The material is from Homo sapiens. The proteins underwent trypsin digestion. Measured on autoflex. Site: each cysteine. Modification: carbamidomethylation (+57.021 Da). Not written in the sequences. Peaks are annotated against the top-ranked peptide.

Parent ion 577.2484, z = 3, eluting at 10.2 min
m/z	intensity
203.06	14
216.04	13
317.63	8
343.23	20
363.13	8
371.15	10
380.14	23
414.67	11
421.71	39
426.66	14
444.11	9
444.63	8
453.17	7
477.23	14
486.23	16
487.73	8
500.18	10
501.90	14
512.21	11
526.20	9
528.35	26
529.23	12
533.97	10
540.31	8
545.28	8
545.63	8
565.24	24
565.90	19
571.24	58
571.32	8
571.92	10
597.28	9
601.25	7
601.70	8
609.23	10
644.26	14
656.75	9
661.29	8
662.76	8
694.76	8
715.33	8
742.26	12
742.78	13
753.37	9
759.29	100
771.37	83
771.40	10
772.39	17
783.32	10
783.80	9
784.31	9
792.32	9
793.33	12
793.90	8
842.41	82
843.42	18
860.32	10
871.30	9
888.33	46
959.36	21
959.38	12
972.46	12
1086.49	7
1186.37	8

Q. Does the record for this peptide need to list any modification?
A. Yep: phosphorylation on Y9.

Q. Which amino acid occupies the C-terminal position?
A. Lysine, i.e. K.

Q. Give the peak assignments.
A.
- 343.23: y3
- 528.35: y5
- 771.37: y6
- 842.41: y7
- 421.71: y7++
- 486.23: y8++
- 1086.49: y9
- 601.25: y10++
- 529.23: b4
- 644.26: b5
- 759.29: b6
- 380.14: b6++
- 888.33: b7
- 959.36: b8
- 601.70: b9++
- 742.78: b12++
- 792.32: b13++
- 477.23: y8-H2O++
- 512.21: b4-NH3
- 742.26: b6-NH3
- 871.30: b7-NH3
- 783.32: b13-H2O++
- 783.80: b13-NH3++
- 571.24: precursor-H2O+++
- 444.11: int(EAY[Phospho])
- 500.18: int(AY[Phospho]GK)
- 526.20: int(Y[Phospho]GKP)
- 784.31: b13-NH3++ M+1

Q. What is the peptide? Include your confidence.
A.
1) QRDEDDEAY[Phospho]GKPVK 0.99

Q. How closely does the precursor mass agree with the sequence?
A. By calculation the m/z is 577.2525, which means an error of -7.1 ppm.

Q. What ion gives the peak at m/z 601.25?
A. The peak at m/z 601.25 belongs to y10++, i.e. the last 10 residues (DDEAYGKPVK), charge 2+.

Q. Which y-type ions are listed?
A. y3, y5, y6, y7, y8, y9 and y10.

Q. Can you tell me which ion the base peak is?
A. mz=759.29; ion=b6; description=the first 6 residues (QRDEDD), charge 1+